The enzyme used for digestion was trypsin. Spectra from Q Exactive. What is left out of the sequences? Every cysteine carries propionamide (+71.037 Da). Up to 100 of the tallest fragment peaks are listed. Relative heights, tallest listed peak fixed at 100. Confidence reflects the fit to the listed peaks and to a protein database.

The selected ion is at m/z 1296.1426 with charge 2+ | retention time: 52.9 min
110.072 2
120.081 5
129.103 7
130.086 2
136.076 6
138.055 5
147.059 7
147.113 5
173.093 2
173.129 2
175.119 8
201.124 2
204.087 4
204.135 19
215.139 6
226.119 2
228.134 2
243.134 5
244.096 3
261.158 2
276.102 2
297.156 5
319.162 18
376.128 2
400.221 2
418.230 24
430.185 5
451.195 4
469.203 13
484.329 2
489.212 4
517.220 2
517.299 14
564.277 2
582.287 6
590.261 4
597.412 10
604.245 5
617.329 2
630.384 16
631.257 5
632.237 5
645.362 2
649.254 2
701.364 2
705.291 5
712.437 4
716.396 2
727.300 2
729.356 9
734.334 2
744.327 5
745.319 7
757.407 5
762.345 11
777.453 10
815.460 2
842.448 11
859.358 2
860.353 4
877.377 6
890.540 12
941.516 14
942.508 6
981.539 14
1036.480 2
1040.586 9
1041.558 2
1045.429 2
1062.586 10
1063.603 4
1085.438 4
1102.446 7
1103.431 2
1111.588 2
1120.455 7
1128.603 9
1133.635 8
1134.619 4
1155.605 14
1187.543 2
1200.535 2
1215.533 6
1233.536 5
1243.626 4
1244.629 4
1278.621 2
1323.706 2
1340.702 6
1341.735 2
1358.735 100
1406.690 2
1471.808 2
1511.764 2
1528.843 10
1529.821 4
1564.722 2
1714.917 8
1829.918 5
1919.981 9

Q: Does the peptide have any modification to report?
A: None to report.

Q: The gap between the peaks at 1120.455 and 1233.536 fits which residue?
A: That is a gap of 113.081, so it matches leucine or isoleucine (L/I) (residue mass 113.084).

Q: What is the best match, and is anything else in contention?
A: TATCSNLDGEGIPQAGDLFLVVDGK
Probability: 0.99

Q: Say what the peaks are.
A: y13 (1358.735), y4 (418.230), y2 (204.135), y3 (319.162), y6 (630.384), y5 (517.299), internal-PQAGD (469.203), y8 (890.540), b7 (762.345), y7 (777.453), y15 (1528.843), y10 (1062.586), y11 (1133.635), y17 (1714.917), b11 (1120.455), b11-H2O (1102.446), b7-NH3 (745.319), y1-H2O (129.103), internal-PQAGDL (582.287), b8 (877.377), b12-H2O (1215.533), b12 (1233.536), b6-NH3 (632.237), F immonium (120.081), b7-H2O (744.327), internal-PQA (297.156), y1 (147.113), y18 (1829.918), b6-H2O (631.257), internal-CSNL (489.212), b8-NH3 (860.353), internal-NL (228.134), b2 (173.093), b8-H2O (859.358), internal-CSN (376.128), b11-NH3 (1103.431), internal-PQ (226.119), b6 (649.254), y1-NH3 (130.086), b10-H2O (1045.429), y4-H2O (400.221), internal-TC (276.102), y14 (1471.808), internal-LF (261.158)

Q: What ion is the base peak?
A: Ion y13 is the peak at m/z 1358.735: the last 13 residues (PQAGDLFLVVDGK), charge 1+.